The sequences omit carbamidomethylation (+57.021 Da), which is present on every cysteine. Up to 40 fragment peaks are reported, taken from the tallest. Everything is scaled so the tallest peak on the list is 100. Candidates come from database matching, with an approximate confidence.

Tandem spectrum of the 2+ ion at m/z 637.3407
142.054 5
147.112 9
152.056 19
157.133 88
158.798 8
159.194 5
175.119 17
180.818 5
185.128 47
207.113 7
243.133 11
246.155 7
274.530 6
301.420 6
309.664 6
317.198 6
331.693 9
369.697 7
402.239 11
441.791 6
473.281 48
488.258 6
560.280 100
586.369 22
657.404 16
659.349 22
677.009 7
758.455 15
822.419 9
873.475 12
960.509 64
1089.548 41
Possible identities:
1) ALESDTALALNR | very high, 99%
Precursor mass error: -0.4 ppm | Intensity explained: 61% | Bonds covered: 9 of 11 | Measured neutral mass: 1272.667 Da | Residues whose order the peaks leave open: A1-L2, L10-N11
Fragment assignments:
142.054 5 unassigned
147.112 9 unassigned
152.056 19 unassigned
157.133 88 a2
158.798 8 unassigned
159.194 5 unassigned
175.119 17 y1
180.818 5 unassigned
185.128 47 b2
207.113 7 unassigned
243.133 11 int(LE)
246.155 7 unassigned
274.530 6 unassigned
301.420 6 unassigned
309.664 6 unassigned
317.198 6 unassigned
331.693 9 unassigned
369.697 7 unassigned
402.239 11 y3
441.791 6 unassigned
473.281 48 y4
488.258 6 unassigned
560.280 100 unassigned
586.369 22 y5
657.404 16 y6
659.349 22 unassigned
677.009 7 unassigned
758.455 15 y7
822.419 9 unassigned
873.475 12 y8
960.509 64 y9
1089.548 41 y10

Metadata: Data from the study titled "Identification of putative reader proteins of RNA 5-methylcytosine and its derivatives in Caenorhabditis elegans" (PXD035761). Source organism: Caenorhabditis elegans. Experimental condition: material: whole worm lysate, RNA bait pulldown; time: gravid adult; medium: NGM plates with E. coli HB101. Cleaved with trypsin. The spectra were recorded on Q Exactive. The peak lists were processed by MaxQuant, which moves fragments of known charge to their 1+ m/z.